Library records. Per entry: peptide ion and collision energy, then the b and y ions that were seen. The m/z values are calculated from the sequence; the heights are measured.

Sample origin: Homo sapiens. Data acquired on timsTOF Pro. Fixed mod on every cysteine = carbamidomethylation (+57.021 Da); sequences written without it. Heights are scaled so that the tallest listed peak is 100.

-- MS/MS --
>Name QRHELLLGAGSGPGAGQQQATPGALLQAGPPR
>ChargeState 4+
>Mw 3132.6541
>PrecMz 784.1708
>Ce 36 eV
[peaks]
369.716 / 100 <y7^2>; 426.246 / 60 <y4>; 497.283 / 82 <y5>;
509.793 / 80 <b9^2>; 538.304 / 58 <b10^2>; 581.820 / 52 <b11^2>;
610.331 / 73 <b12^2>; 625.342 / 88 <y6>; 777.437 / 55 <b6>;
845.455 / 70 <y17^2>; 986.522 / 74 <y21^2>; 1076.621 / 23 <y11>

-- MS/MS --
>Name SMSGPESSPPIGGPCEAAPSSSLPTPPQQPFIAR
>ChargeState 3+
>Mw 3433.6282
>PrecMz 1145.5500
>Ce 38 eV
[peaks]
527.296 / 100 <y9^2>; 589.229 / 59 <b6>; 603.361 / 55 <y5>;
626.346 / 73 <y11^2>; 682.888 / 63 <y12^2>; 731.420 / 27 <y6>;
763.293 / 45 <b8>; 861.962 / 58 <y16^2>; 897.481 / 54 <y17^2>;
956.531 / 32 <y8>; 1053.584 / 26 <y9>; 1070.482 / 17 <b11>;
1127.504 / 37 <b12>; 1154.573 / 74 <y22^2>; 1183.084 / 69 <y23^2>;
1184.525 / 52 <b13>; 1251.684 / 8 <y11>

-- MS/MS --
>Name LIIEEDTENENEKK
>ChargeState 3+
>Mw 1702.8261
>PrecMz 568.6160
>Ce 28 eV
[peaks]
227.175 / 51 <b2>; 404.250 / 41 <y3>; 496.238 / 65 <y8^2>;
518.293 / 50 <y4>; 618.273 / 54 <y10^2>; 647.336 / 28 <y5>;
682.794 / 48 <y11^2>; 739.336 / 53 <y12^2>; 761.379 / 18 <y6>;
795.878 / 100 <y13^2>; 814.419 / 74 <b7>; 890.421 / 59 <y7>;
991.469 / 28 <y8>; 1106.496 / 8 <y9>; 1235.539 / 37 <y10>

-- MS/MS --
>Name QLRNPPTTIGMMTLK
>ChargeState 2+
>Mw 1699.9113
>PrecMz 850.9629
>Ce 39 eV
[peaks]
361.245 / 68 <y3>; 492.285 / 39 <y4>; 512.294 / 100 <b4>;
609.347 / 67 <b5>; 623.326 / 45 <y5>; 793.431 / 89 <y7>;
807.447 / 40 <b7>; 894.479 / 38 <y8>; 908.495 / 89 <b8>;
1021.579 / 24 <b9>; 1189.632 / 53 <y11>; 1209.641 / 28 <b11>

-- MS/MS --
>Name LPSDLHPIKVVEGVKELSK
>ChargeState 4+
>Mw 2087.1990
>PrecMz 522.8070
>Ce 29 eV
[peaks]
234.145 / 40 <y2>; 347.229 / 92 <y3>; 380.732 / 100 <y7^2>;
413.203 / 74 <b4>; 445.253 / 65 <y8^2>; 476.271 / 99 <y4>;
494.787 / 70 <y9^2>; 526.287 / 70 <b5>; 544.322 / 73 <y10^2>;
604.366 / 42 <y5>; 608.369 / 38 <y11^2>; 663.346 / 15 <b6>;
693.393 / 51 <b13^2>; 713.437 / 68 <y13^2>; 760.399 / 54 <b7>;
760.456 / 96 <y7>; 871.496 / 56 <b16^2>; 873.483 / 45 <b8>;
889.499 / 60 <y8>; 939.538 / 93 <y17^2>; 988.567 / 32 <y9>;
1001.578 / 8 <b9>; 1215.731 / 51 <y11>

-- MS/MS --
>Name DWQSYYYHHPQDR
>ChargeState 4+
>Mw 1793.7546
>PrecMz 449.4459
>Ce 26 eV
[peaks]
326.662 / 59 <y5^2>; 395.191 / 36 <y6^2>; 418.204 / 16 <y3>;
476.723 / 32 <y7^2>; 515.257 / 100 <y4>; 558.255 / 28 <y8^2>;
639.786 / 3 <y9^2>; 652.316 / 45 <y5>; 689.286 / 26 <b10^2>;
789.375 / 7 <y6>; 952.438 / 11 <y7>

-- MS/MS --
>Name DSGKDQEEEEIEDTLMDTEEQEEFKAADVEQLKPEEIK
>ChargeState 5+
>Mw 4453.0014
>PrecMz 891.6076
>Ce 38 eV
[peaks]
260.197 / 76 <y2>; 388.183 / 100 <b4>; 503.210 / 55 <b5>;
509.702 / 60 <b9^2>; 574.223 / 73 <b10^2>; 615.335 / 86 <y5>;
630.765 / 39 <b11^2>; 631.268 / 63 <b6>; 743.430 / 34 <y6>;
752.800 / 67 <b13^2>; 760.311 / 45 <b7>; 803.324 / 62 <b14^2>;
856.514 / 39 <y7>; 859.866 / 52 <b15^2>; 889.353 / 83 <b8>;
937.499 / 60 <y16^2>; 982.899 / 84 <b17^2>; 1002.020 / 53 <y17^2>;
1018.396 / 30 <b9>; 1113.615 / 59 <y9>; 1130.571 / 35 <y19^2>;
1147.439 / 58 <b10>; 1162.466 / 87 <b20^2>; 1212.683 / 27 <y10>;
1260.523 / 43 <b11>; 1621.670 / 40 <b28^2>